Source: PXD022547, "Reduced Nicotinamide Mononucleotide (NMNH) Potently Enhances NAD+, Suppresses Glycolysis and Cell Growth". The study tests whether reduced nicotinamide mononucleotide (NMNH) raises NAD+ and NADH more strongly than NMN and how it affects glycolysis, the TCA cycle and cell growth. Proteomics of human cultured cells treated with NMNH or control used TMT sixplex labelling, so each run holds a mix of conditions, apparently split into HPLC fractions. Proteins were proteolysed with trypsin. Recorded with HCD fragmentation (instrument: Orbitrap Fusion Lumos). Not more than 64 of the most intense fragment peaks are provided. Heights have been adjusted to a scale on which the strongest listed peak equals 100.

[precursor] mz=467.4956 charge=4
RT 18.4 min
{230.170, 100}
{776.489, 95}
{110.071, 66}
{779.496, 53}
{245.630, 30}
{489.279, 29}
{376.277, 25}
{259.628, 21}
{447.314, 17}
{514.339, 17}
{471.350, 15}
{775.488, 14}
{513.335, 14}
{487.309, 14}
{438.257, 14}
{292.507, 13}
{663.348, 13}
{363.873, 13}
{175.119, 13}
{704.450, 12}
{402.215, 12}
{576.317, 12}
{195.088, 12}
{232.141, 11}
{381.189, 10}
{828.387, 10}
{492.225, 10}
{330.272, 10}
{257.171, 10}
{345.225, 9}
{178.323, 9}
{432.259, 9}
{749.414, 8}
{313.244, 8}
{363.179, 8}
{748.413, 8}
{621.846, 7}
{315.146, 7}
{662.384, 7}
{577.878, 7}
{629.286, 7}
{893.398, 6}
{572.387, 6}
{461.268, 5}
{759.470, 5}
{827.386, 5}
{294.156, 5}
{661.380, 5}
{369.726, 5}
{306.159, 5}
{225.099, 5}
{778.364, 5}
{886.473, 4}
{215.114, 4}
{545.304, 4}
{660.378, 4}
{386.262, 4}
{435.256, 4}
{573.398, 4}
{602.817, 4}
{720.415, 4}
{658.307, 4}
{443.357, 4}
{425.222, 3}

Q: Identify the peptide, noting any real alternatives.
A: HGVSHK(tmt)VDDSSGSIGR, probability 0.99

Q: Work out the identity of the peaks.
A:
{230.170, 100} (whole tag)
{776.489, 95} (none)
{110.071, 66} (imm(H))
{779.496, 53} (none)
{245.630, 30} (none)
{489.279, 29} (y5)
{376.277, 25} (none)
{259.628, 21} (b5(2+))
{447.314, 17} (none)
{514.339, 17} (none)
{471.350, 15} (none)
{775.488, 14} (none)
{513.335, 14} (none)
{487.309, 14} (none)
{438.257, 14} (b6(2+))
{292.507, 13} (b6(3+))
{663.348, 13} (y7)
{363.873, 13} (b8(3+))
{175.119, 13} (y1)
{704.450, 12} (none)
{402.215, 12} (b9(3+))
{576.317, 12} (y6)
{195.088, 12} (b2)
{232.141, 11} (y2)
{381.189, 10} (b4)
{828.387, 10} (none)
{492.225, 10} (none)
{330.272, 10} (none)
{257.171, 10} (none)
{345.225, 9} (y3)
{178.323, 9} (none)
{432.259, 9} (y4)
{749.414, 8} (none)
{313.244, 8} (none)
{363.179, 8} (b4-H2O)
{748.413, 8} (none)
{621.846, 7} (none)
{315.146, 7} (none)
{662.384, 7} (none)
{577.878, 7} (none)
{629.286, 7} (none)
{893.398, 6} (y9)
{572.387, 6} (none)
{461.268, 5} (none)
{759.470, 5} (none)
{827.386, 5} (none)
{294.156, 5} (b3)
{661.380, 5} (none)
{369.726, 5} (none)
{306.159, 5} (none)
{225.099, 5} (none)
{778.364, 5} (y8)
{886.473, 4} (none)
{215.114, 4} (y2-NH3)
{545.304, 4} (b8(2+))
{660.378, 4} (none)
{386.262, 4} (none)
{435.256, 4} (none)
{573.398, 4} (none)
{602.817, 4} (b9(2+))
{720.415, 4} (none)
{658.307, 4} (none)
{443.357, 4} (none)
{425.222, 3} (none)

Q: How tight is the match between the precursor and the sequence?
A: With a calculated m/z of 467.4959, the error comes to -0.7 ppm.